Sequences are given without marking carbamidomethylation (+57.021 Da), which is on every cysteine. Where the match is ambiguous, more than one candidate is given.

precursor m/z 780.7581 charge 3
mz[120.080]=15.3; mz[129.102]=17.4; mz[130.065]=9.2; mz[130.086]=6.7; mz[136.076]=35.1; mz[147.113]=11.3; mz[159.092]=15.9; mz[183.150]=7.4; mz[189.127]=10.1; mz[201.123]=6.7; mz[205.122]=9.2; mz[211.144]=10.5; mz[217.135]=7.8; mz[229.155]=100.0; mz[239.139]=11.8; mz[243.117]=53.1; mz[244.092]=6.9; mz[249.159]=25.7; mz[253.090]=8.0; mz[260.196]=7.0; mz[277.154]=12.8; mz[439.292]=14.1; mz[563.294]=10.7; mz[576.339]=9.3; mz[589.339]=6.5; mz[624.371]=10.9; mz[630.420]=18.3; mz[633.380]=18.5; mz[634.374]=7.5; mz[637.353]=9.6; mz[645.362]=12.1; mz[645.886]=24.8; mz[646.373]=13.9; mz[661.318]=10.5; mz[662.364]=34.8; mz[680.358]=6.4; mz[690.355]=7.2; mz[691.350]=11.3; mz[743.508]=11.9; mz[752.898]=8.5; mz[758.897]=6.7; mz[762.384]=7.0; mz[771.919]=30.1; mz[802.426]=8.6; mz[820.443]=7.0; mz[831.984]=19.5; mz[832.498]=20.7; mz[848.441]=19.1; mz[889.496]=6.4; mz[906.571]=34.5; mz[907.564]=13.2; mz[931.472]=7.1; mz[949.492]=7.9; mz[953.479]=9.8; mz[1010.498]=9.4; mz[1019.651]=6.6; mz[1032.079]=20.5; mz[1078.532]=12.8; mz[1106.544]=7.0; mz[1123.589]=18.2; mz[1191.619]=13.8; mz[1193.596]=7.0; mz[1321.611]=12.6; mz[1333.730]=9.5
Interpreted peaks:
ion	m/z
y1	147.113
y2	260.196
y6	630.420
y7	743.508
y8	906.571
y9	1019.651
y15(2+)	889.496
b5	563.294
b6	662.364
b7	848.441
b8	949.492
b9	1078.532
b11	1321.611
b11(2+)	661.318
y1-18	129.102
y1-17	130.086
b8-18	931.472
a7	820.443
imm. F	120.080
imm. Y	136.076
imm. W	159.092
Peptide: RSTFAVWTENEIYLGSILLK
Confidence: 99%
Modified residues: none; Error: -0.0 ppm; Measured neutral mass: 2339.252 Da; Order taken from the database: R1-A5, N10-E11, G15-L18

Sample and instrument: Sample details: run type: standard. Fragmentation used: HCD. No biological sample was used; the peptides were synthesised.